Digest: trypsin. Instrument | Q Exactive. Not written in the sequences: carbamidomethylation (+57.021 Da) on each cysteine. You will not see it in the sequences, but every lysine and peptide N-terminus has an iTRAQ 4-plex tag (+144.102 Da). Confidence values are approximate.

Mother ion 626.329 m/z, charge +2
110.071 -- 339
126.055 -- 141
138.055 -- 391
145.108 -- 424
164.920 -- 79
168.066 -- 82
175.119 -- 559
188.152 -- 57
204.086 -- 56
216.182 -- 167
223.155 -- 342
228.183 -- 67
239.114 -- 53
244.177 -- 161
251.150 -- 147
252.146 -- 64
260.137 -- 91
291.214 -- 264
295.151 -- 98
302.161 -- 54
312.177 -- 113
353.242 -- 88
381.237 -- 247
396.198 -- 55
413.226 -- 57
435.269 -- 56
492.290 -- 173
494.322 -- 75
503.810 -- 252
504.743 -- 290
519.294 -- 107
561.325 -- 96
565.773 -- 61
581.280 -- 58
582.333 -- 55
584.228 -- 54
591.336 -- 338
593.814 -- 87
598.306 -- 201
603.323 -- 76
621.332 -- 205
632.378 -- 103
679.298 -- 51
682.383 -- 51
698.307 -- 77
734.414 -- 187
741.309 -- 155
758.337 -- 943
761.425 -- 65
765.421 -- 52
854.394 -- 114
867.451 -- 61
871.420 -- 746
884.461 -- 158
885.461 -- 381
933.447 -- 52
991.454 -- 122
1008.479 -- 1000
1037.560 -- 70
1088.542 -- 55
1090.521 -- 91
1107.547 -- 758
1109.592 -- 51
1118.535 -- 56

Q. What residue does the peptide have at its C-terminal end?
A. R, arginine.

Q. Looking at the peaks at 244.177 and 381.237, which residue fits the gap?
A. The gap amounts to 137.060; the matching residue is histidine (H) at residue mass 137.059.

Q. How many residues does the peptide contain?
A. 9 residues.

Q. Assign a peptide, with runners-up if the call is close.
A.
#1 VHICGQTHR (prob. 0.99)

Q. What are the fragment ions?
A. 1008.479 (y8), 758.337 (y6), 871.420 (y7), 175.119 (y1), 145.108 (tag ion), 223.155 (internal HI-CO), 110.071 (imm(H)), 504.743 (y8 2+), 381.237 (b2), 598.306 (y5), 216.182 (a1), 244.177 (b1), 741.309 (y6-NH3), 251.150 (internal HI), 991.454 (y8-NH3), 854.394 (y7-NH3), 312.177 (y2), 295.151 (y2-NH3), 353.242 (a2), 494.322 (b3), 581.280 (y5-NH3), 413.226 (y3), 396.198 (y3-NH3), 239.114 (internal TH)

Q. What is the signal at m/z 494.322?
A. m/z 494.322 corresponds to b3, i.e. the first 3 residues (VHI), charge 1+.

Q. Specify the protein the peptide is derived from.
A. Myoferlin (Myof, Q69ZN7), residues 222 to 230.

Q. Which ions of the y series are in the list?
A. y1, y2, y3, y5, y6, y7 and y8.